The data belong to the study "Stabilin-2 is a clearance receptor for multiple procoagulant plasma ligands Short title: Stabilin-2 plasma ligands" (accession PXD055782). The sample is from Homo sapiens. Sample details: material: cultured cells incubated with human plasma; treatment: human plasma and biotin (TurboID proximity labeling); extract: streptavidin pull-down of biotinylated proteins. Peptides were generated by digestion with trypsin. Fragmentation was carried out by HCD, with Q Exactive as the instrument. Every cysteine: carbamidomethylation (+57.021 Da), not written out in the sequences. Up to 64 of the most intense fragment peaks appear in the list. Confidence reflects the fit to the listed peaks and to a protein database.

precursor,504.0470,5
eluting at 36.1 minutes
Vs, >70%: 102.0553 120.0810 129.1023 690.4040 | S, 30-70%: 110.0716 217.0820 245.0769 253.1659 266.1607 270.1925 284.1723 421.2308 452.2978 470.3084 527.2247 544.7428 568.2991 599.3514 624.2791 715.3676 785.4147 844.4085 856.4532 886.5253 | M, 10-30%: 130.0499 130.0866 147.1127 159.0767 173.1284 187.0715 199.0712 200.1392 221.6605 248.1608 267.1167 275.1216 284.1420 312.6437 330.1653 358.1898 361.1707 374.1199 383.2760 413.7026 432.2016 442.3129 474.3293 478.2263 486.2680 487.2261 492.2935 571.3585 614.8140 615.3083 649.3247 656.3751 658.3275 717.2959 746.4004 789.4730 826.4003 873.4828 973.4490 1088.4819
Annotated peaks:
m/z 102.0553: imm(E)
m/z 129.1023: y1-H2O
m/z 120.0810: imm(F)
m/z 470.3084: b4
m/z 253.1659: b2-NH3
m/z 284.1723: y2
m/z 544.7428: y8(2+)
m/z 715.3676: y5
m/z 217.0820: internal-SE
m/z 270.1925: b2
m/z 110.0716: imm(H)
m/z 245.0769: internal-ED
m/z 421.2308: y3
m/z 568.2991: y4
m/z 599.3514: b5
m/z 452.2978: b4-H2O
m/z 856.4532: b8
m/z 844.4085: y6
m/z 785.4147: b7
m/z 266.1607: y2-H2O
m/z 147.1127: y1
m/z 478.2263: y7-H2O(2+)
m/z 658.3275: b12(2+)
m/z 656.3751: b6
m/z 649.3247: b12-H2O(2+)
m/z 187.0715: internal-EG
m/z 383.2760: b3
m/z 1088.4819: y8
m/z 614.8140: b11(2+)
m/z 130.0866: y1-NH3
m/z 374.1199: internal-DEE
m/z 199.0712: internal-SE-H2O
m/z 486.2680: internal-RLSE
m/z 200.1392: internal-AK
m/z 442.3129: a4
m/z 330.1653: internal-LSE
m/z 159.0767: internal-EG-CO
m/z 413.7026: y6-H2O(2+)
m/z 973.4490: y7
m/z 487.2261: y7(2+)
m/z 826.4003: y6-H2O
m/z 571.3585: a5
m/z 432.2016: internal-FFH
m/z 358.1898: y5(2+)
Match: IRLSEGEAKEDSLDEEFFHHK
Est. probability: 99%
Explained intensity: 75%; Bonds covered: 17 of 20; From protein: Transport and Golgi organization protein 1 homolog (MIA3, Q5JRA6); Protein positions: 675-695; Organism: Homo sapiens; Measured neutral mass: 2515.199 Da; Order taken from the database: I1-R2, K9-D11